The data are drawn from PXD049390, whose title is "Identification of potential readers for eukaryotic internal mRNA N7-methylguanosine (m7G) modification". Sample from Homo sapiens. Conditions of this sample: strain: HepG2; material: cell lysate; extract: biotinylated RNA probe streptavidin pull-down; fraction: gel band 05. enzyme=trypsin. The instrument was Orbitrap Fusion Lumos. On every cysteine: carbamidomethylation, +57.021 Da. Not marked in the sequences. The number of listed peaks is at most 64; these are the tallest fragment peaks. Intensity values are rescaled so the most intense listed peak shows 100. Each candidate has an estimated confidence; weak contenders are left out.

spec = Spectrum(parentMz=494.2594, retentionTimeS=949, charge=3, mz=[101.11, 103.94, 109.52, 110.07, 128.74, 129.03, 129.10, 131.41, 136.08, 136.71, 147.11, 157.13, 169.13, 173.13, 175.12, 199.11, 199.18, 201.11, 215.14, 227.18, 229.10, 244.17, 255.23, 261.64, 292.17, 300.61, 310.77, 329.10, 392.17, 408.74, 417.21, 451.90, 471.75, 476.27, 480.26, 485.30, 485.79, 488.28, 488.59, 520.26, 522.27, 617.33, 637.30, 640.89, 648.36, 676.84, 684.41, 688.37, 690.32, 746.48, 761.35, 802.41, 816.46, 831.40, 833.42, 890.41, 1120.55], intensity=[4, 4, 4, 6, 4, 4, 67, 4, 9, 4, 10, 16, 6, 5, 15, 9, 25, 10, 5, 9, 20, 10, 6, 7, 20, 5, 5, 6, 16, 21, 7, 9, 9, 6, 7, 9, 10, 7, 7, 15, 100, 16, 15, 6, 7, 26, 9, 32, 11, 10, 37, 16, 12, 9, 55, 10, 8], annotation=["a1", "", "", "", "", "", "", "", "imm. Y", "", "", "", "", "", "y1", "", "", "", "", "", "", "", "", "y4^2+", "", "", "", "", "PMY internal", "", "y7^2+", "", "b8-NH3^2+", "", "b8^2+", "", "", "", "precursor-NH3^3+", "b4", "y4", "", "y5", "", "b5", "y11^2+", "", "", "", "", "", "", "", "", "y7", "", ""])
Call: KPMYKPVDPYSR
Confidence: 99%
Modified residues: none
Elemental formula: C68H105N17O18S
Calculated monoisotopic mass: 1479.7544 Da
Matched intensity: 37%
Cleavages seen: 6 of 11
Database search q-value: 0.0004
Organism: Homo sapiens
Measured neutral mass: 1479.756 Da
Order taken from the database: P2-Y4, P6-V7, P9-S11